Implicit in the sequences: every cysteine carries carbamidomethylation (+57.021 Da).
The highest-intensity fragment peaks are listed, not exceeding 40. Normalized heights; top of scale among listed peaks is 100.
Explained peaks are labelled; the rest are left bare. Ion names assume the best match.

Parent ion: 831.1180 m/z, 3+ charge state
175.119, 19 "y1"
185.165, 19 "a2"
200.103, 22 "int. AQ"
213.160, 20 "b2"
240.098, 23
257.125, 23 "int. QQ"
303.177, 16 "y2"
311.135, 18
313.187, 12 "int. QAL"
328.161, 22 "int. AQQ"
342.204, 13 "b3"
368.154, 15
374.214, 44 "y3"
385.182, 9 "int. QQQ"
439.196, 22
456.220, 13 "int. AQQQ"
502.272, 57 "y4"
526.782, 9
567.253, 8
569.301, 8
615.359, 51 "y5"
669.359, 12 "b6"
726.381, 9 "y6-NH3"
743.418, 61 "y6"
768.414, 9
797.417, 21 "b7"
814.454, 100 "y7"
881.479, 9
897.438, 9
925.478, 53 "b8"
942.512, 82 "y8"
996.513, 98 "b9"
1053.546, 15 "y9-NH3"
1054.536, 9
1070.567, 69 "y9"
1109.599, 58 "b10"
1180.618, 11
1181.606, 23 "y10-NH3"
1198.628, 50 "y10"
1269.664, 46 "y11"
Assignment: VLEAQQQQALLAQQQAQLQAQR
Reliability: secure, 99%
Other contenders: nothing close
Mods: none | Molecular formula: C105H179N35O35 | Calculated monoisotopic mass: 2490.3303 Da | Precursor mass error: +0.8 ppm | Share of listed intensity explained: 87% | Backbone bonds with an ion: 18 of 21 | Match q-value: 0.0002 | Species: Sordaria macrospora | Measured neutral mass: 2490.332 Da | Order taken from the database: V1-L2, A4-Q6

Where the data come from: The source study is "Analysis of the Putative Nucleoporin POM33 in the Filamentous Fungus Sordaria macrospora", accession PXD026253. Sample: Sordaria macrospora. The study asks which proteins interact with the putative nucleoporin POM33 in Sordaria macrospora, and whether it anchors the STRIPAK complex. TagRFP-T pulldowns from a POM33-TagRFP-T complemented deletion strain were compared with a free TagRFP-T control strain, with three biological replicates in two independent experiments, followed by label-free quantification. Conditions of this sample: material: mycelium; medium: biomalt maize medium (BMM), liquid; time: 3 days growth; extract: anti-TagRFP-T pulldown, in-gel tryptic digest. The protein sample was treated with trypsin for digestion. Source instrument: Q Exactive HF. Fragments with a clear isotope pattern were recalculated as singly charged ions.